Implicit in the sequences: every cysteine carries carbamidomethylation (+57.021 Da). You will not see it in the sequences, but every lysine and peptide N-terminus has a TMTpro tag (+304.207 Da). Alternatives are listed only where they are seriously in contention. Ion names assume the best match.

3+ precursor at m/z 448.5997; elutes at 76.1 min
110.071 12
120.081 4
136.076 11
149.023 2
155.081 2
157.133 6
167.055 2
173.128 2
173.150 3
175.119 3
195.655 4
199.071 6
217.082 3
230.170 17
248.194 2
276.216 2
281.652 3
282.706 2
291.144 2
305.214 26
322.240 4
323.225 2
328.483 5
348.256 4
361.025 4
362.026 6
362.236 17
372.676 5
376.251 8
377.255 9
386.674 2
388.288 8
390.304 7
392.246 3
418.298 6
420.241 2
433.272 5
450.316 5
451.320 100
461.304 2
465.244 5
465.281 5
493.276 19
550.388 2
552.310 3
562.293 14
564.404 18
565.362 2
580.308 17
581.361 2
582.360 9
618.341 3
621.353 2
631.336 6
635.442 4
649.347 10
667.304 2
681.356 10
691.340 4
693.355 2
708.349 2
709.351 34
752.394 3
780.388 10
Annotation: 199.071 = int(SE-H2O); 217.082 = int(SE); 282.706 = y2++; 305.214 = whole tag; 362.236 = b1; 451.320 = y1; 465.281 = a2; 493.276 = b2; 552.310 = a3; 562.293 = b3-H2O; 564.404 = y2; 580.308 = b3; 635.442 = y3; 681.356 = a4; 691.340 = b4-H2O; 709.351 = b4; 752.394 = a5; 780.388 = b5
Likeliest peptide: GMSEALK
Certainty: 0.98
Alternatives: none
Modified residues: only the fixed ones; Theoretical neutral mass: 1342.7776 Da; Mass error: -0.2 ppm; Matched intensity: 58%; Source protein: Mth938 domain-containing protein (AAMDC, Q9H7C9); Organism: Homo sapiens; Stretches of unproven order: none

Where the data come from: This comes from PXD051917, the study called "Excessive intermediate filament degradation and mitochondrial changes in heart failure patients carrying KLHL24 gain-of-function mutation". organism=Homo sapiens. Digestion: trypsin. Data were collected with HCD fragmentation on Orbitrap Exploris 480.